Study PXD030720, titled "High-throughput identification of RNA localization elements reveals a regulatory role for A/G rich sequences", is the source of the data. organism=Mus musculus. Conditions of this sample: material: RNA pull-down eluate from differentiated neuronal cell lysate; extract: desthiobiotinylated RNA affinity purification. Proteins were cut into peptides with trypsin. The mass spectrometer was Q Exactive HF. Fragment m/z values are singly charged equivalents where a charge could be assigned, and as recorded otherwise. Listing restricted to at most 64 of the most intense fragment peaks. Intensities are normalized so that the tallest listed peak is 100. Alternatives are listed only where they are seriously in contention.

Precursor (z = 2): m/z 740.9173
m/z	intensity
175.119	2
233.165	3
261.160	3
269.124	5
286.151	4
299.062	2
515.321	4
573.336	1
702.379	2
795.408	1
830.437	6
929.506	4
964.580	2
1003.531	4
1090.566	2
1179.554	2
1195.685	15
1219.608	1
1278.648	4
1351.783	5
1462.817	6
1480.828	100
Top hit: ERPPFIPEGVIAR
P(correct): 90%
Next best: -
Calculated monoisotopic mass: 1479.8198 Da; Explained intensity: 74%; Bond coverage: 3 of 12; From protein: GTP-binding protein 4 (Gtpbp4, Q99ME9); Protein positions: 372-384; Protein's organism: Mus musculus; Neutral mass: 1479.820 Da
Identified fragments: 175.119 y1, 1195.685 y11, 1351.783 y12, 286.151 b2, 269.124 b2-NH3, 1480.828 p